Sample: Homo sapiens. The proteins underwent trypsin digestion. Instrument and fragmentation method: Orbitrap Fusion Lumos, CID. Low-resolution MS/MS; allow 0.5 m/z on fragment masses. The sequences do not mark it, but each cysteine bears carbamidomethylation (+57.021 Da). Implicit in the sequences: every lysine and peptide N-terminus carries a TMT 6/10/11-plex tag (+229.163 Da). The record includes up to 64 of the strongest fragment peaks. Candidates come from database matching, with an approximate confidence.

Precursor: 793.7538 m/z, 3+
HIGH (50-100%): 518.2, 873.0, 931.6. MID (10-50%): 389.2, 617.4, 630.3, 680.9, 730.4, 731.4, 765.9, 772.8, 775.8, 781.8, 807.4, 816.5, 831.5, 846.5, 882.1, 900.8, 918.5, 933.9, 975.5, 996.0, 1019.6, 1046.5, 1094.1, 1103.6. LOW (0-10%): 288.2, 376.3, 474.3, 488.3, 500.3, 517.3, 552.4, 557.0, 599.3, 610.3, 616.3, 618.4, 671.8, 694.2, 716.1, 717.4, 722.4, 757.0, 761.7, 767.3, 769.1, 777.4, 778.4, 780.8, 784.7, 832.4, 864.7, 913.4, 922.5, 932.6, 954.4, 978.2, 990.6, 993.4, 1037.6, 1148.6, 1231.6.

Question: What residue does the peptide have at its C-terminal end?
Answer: That is arginine (R).

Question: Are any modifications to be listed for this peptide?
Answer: Nope.

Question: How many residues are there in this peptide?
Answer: 19 residues long.

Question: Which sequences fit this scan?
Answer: SSLLSEEQQETSTLVETIR, probability 0.99

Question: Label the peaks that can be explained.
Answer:
873.0: b14-18^2+
931.6: b15^2+
518.2: y4
617.4: y5
731.4: b11^2+
1094.1: b18-18^2+
680.9: b10^2+
996.0: b16^2+
882.1: b14^2+
389.2: y3
765.9: b12-18^2+
831.5: y7
1019.6: y9
730.4: y6
1103.6: b8
846.5: b6
816.5: b13-18^2+
975.5: b7
918.5: y8
1046.5: b17^2+
922.5: b15-18^2+
1148.6: y10
616.3: b9^2+
722.4: b11-18^2+
717.4: b5
288.2: y2
767.3: y13^2+
1037.6: b17-18^2+
376.3: a2
618.4: y5 isotope
832.4: y7 isotope
671.8: b10-18^2+
1231.6: b9
599.3: y5-18
517.3: b3

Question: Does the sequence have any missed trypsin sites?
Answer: Missed sites: 0.